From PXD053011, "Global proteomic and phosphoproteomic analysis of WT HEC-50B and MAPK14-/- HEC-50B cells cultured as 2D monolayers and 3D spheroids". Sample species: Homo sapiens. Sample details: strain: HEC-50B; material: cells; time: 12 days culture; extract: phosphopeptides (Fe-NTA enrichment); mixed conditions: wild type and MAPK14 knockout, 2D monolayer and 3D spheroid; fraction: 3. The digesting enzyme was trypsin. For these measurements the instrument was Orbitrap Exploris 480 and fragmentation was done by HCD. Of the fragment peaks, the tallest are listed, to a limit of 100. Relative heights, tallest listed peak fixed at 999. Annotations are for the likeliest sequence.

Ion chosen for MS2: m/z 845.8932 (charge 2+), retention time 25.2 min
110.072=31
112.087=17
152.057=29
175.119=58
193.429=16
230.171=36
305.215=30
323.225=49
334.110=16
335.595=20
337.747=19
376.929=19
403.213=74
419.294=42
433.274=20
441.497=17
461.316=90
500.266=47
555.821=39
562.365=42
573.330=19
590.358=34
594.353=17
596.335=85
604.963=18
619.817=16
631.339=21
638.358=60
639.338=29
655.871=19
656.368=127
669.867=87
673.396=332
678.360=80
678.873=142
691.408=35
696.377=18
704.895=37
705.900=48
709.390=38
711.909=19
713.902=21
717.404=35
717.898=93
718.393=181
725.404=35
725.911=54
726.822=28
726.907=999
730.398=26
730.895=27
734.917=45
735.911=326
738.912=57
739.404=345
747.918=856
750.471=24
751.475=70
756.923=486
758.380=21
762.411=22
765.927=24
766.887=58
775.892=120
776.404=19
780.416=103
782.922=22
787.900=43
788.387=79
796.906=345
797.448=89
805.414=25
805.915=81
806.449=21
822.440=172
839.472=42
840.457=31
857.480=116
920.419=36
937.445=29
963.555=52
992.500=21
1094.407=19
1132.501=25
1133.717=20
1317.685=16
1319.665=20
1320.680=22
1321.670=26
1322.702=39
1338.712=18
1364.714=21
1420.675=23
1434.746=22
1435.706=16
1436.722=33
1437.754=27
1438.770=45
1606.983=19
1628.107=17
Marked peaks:
| m/z | ion |
|---|---|
| 175.119 | y1 |
| 403.213 | y3 |
| 656.368 | y5 |
| 920.419 | y7 |
| 461.316 | b1 |
| 590.358 | b2 |
| 639.338 | y5-17 |
| 822.440 | y7-98 |
| 1132.501 | y9-98 |
| 573.330 | b2-17 |
| 673.396 | b3-98 |
| 937.445 | b5-98 |
| 562.365 | a2 |
| 796.906 | precursor-98^2+ |
| 112.087 | immonium R-17 |
| 305.215 | whole tag |
Call: [TMTpro]-RET[Phospho]PS[Phospho]PRPMR
Match probability: 0.99
Mods: a TMTpro tag on the N-terminus, phosphorylation on T3 and phosphorylation on S5
Formula: C58[13C]7H114N20[15N]2O24P2S
Monoisotopic mass: 1689.7748 Da
Error: -1.7 ppm
Intensity explained: 19%
Backbone bonds with an ion: 6 of 9
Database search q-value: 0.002
Source protein: Serine/arginine repetitive matrix protein 2 (SRRM2, Q9UQ35)
Observed mass: 1689.772 Da